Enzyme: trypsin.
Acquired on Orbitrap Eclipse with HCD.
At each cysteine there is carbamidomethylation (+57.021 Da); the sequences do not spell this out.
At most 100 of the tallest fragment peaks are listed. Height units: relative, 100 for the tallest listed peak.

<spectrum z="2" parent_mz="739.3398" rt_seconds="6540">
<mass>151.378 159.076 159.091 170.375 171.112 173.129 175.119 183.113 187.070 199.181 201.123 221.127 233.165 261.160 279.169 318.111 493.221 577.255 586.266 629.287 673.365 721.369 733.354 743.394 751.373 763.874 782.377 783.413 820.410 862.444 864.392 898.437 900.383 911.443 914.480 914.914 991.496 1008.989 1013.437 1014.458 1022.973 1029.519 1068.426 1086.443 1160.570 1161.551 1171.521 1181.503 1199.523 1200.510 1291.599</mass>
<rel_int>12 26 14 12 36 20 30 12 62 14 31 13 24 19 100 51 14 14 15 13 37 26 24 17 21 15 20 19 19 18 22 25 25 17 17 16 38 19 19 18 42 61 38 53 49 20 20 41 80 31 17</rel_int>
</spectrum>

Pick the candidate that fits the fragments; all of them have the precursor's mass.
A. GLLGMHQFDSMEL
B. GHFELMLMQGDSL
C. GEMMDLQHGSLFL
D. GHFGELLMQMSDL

Candidate C, GEMMDLQHGSLFL. In terms of matched b and y ions, the counts are 1 for A, 0 for B, 9 for C and 0 for D.

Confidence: secure
Labelled peaks: 279.169 (y2 +FL) | 673.365 (y6) | 1029.519 (y9 +DLQ) | 1160.570 (y10 +M) | 1291.599 (y11 +M) | 187.070 (b2 +GE) | 318.111 (b3 +M) | 1086.443 (b10) | 1199.523 (b11 +L) | 261.160 (y2-H2O) | 783.413 (y7-H2O) | 1068.426 (b10-H2O) | 1181.503 (b11-H2O) | 159.076 (a2) | 1171.521 (a11) | 173.129 (SL-CO internal) | 183.113 (SL-H2O internal) | 201.123 (SL internal)